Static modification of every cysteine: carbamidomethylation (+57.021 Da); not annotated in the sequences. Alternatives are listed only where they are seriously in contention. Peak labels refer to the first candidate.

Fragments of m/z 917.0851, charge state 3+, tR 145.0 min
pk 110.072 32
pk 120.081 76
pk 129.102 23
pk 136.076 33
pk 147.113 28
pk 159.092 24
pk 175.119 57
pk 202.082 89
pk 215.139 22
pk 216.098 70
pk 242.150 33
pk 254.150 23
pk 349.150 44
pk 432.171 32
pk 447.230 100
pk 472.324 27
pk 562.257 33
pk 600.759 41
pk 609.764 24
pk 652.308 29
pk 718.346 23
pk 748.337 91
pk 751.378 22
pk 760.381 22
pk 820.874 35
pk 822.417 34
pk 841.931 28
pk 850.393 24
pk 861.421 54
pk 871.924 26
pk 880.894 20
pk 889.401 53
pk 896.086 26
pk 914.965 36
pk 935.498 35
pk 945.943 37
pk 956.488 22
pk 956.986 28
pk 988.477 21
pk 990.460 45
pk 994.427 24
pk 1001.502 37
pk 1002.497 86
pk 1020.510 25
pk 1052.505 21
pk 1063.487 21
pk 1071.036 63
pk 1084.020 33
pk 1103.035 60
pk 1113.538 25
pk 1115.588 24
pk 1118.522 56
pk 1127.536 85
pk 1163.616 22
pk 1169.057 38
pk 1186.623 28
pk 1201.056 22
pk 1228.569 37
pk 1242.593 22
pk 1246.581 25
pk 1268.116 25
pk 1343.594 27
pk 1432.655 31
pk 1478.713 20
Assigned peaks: none
Sequences that fit: no confident match
Neutral mass: 2748.233 Da

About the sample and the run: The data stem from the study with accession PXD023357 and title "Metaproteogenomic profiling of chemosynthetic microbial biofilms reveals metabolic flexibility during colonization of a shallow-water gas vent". The sample: organism: microbial mat metagenome (Epsilon- and Gammaproteobacteria); material: filamentous microbial biofilm; setting: shallow-water marine gas vent, about 3 m depth; extract: total protein, Laemmli buffer and urea, in-gel trypsin digest; method: label-free nanoLC-MS/MS, C18, Q Exactive HF, data-dependent acquisition. Cleaved with trypsin.